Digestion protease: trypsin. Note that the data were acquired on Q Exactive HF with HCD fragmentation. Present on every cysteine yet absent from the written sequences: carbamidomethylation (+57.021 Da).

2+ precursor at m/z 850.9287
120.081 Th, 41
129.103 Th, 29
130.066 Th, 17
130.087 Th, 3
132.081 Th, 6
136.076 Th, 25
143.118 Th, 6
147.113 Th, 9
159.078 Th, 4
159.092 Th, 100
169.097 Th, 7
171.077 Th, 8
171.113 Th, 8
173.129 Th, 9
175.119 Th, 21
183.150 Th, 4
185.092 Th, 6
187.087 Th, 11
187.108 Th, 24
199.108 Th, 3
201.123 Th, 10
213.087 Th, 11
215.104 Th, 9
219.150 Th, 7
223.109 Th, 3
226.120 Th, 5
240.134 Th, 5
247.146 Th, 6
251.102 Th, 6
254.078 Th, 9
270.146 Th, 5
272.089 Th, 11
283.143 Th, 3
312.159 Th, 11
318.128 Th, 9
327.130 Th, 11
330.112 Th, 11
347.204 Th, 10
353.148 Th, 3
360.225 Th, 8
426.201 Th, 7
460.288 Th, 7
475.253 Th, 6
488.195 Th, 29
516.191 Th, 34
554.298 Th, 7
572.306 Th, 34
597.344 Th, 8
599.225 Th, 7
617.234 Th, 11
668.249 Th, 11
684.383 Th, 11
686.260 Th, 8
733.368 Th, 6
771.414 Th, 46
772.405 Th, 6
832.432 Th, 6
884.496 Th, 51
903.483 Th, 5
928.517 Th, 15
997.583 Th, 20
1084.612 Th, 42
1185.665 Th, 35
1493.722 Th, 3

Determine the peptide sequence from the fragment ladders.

The neutral mass calculated from the precursor m/z 850.9287 and charge 2+ is 1699.843 Da.

Take water plus a proton (19.018) as the start and read the y series from the C-terminus:
y1 175.119: +156.101 = R
y3 347.204: +172.085 = a gap consistent with A + T
y4 460.288: +113.084 = L/I
y5 597.344: +137.056 = H
y6 684.383: +87.039 = S
y7 771.414: +87.031 = S
y8 884.496: +113.082 = L/I
y9 997.583: +113.087 = L/I
y10 1084.612: +87.029 = S
y11 1185.665: +101.053 = T
Last y ion to whole peptide (MH+): 515.19 = an open gap

b series, reading in from the N-terminus, initial value a proton (1.007):
b(n) 330.112: +329.105 = an open gap
b(n) 516.191: +186.079 = W
b(n) 617.234: +101.043 = T

Reading, N- to C-terminus: {329.105}WTSLLSSHL{172.085}R (unresolved stretches are given as masses). Any L could be I.

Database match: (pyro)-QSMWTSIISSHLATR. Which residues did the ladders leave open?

The gap of 329.105 is (pyro)-QSM, calculated 329.105.
The gap of 172.085 is AT, calculated 172.085.
Whole peptide: calculated 1699.835 Da, measured 1699.843.

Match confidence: very strong, 99%
Peaks accounted for:
175.119,y1
347.204,y3
460.288,y4
597.344,y5
684.383,y6
771.414,y7
884.496,y8
997.583,y9
1084.612,y10
1185.665,y11
330.112,b3
516.191,b4
617.234,b5
599.225,b5-H2O
686.260,b6-H2O
171.077,a2
488.195,a4
173.129,SI-CO internal
201.123,SI internal
318.128,MW internal
159.092,imm. W